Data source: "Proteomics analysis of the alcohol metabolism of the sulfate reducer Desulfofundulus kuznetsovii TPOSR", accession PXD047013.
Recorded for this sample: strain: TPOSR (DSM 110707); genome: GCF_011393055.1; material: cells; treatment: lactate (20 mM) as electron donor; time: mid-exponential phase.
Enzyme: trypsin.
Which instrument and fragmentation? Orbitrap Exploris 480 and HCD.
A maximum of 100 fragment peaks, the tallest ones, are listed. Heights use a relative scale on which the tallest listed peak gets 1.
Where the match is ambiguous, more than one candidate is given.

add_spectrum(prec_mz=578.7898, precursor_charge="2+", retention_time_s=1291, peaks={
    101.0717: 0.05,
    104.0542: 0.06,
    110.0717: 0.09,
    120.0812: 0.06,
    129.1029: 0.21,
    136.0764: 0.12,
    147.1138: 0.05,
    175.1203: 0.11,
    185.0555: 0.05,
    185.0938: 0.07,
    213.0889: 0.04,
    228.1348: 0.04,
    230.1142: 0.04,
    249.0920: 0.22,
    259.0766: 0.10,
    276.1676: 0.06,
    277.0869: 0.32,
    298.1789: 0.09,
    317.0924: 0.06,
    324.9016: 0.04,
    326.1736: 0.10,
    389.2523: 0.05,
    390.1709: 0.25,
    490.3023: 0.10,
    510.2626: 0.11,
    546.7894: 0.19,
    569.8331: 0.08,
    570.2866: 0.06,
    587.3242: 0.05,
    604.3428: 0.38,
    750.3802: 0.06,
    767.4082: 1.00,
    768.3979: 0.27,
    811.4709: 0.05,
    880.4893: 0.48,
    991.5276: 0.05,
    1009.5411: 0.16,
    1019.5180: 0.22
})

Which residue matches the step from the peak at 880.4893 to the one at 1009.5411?
Delta = 129.0518; match: glutamate (E) (residue mass 129.0426).

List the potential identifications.
M[+15.9949]EIYNTLTR, high

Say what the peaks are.
* 104.0542 = Imm-M
* 136.0764 = Imm-Y
* 175.1203 = y1
* 213.0889 = b2-CH4SO
* 249.0920 = a2
* 259.0766 = b2-H2O
* 276.1676 = y2
* 277.0869 = b2
* 326.1736 = b3-CH4SO
* 389.2523 = y3
* 390.1709 = b3
* 490.3023 = y4
* 546.7894 = precursor-CH4SO^2+
* 587.3242 = y5-NH3
* 604.3428 = y5
* 750.3802 = y6-NH3
* 767.4082 = y6
* 880.4893 = y7
* 991.5276 = y8-H2O
* 1009.5411 = y8

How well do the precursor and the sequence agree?
The expected m/z is 578.7870, making the error +4.9 ppm.

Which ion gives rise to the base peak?
That peak, m/z 767.4082, is y6: the last 6 residues (YNTLTR), charge 1+.

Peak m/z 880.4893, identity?
The annotation at m/z 880.4893 is y7, which stands for the last 7 residues (IYNTLTR), charge 1+.